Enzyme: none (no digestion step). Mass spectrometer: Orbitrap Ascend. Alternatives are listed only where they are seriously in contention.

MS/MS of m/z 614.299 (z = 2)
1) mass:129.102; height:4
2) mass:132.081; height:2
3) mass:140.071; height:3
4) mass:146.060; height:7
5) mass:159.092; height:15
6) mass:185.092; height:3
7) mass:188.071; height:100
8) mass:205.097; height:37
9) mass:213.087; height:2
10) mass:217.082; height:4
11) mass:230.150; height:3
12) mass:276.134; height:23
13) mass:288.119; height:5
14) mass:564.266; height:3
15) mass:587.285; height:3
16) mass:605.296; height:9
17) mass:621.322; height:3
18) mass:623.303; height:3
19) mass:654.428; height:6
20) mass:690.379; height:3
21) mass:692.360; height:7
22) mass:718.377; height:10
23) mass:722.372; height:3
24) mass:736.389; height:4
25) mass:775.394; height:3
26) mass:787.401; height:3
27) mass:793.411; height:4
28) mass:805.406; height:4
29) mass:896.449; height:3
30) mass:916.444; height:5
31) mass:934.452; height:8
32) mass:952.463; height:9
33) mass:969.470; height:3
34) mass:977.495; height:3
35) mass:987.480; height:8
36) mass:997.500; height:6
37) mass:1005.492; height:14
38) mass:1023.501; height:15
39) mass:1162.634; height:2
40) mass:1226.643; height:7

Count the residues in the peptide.
10 residues long.

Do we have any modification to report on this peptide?
None.

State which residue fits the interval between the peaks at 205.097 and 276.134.
Subtraction gives 71.037, which matches the residue mass of alanine (A) (71.037).

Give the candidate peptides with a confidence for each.
ETTKYLSEAW
Probability: 0.99

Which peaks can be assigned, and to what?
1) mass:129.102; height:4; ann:unknown
2) mass:132.081; height:2; ann:unknown
3) mass:140.071; height:3; ann:unknown
4) mass:146.060; height:7; ann:unknown
5) mass:159.092; height:15; ann:Imm-W
6) mass:185.092; height:3; ann:unknown
7) mass:188.071; height:100; ann:unknown
8) mass:205.097; height:37; ann:y1+
9) mass:213.087; height:2; ann:b2-H2O+
10) mass:217.082; height:4; ann:int. SE
11) mass:230.150; height:3; ann:int. TK
12) mass:276.134; height:23; ann:y2+
13) mass:288.119; height:5; ann:int. SEA
14) mass:564.266; height:3; ann:unknown
15) mass:587.285; height:3; ann:y5-H2O+
16) mass:605.296; height:9; ann:y5+
17) mass:621.322; height:3; ann:unknown
18) mass:623.303; height:3; ann:b5+
19) mass:654.428; height:6; ann:unknown
20) mass:690.379; height:3; ann:unknown
21) mass:692.360; height:7; ann:unknown
22) mass:718.377; height:10; ann:b6-H2O+
23) mass:722.372; height:3; ann:unknown
24) mass:736.389; height:4; ann:b6+
25) mass:775.394; height:3; ann:unknown
26) mass:787.401; height:3; ann:unknown
27) mass:793.411; height:4; ann:unknown
28) mass:805.406; height:4; ann:b7-H2O+
29) mass:896.449; height:3; ann:y7+
30) mass:916.444; height:5; ann:unknown
31) mass:934.452; height:8; ann:b8-H2O+
32) mass:952.463; height:9; ann:b8+
33) mass:969.470; height:3; ann:unknown
34) mass:977.495; height:3; ann:unknown
35) mass:987.480; height:8; ann:unknown
36) mass:997.500; height:6; ann:y8+
37) mass:1005.492; height:14; ann:b9-H2O+
38) mass:1023.501; height:15; ann:b9+
39) mass:1162.634; height:2; ann:unknown
40) mass:1226.643; height:7; ann:unknown

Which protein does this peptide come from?
Cyclic AMP-responsive element-binding protein 3-like protein 1 (CREB3L1, Q96BA8), residues 477 to 486.

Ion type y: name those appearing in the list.
y1, y2, y5, y7 and y8.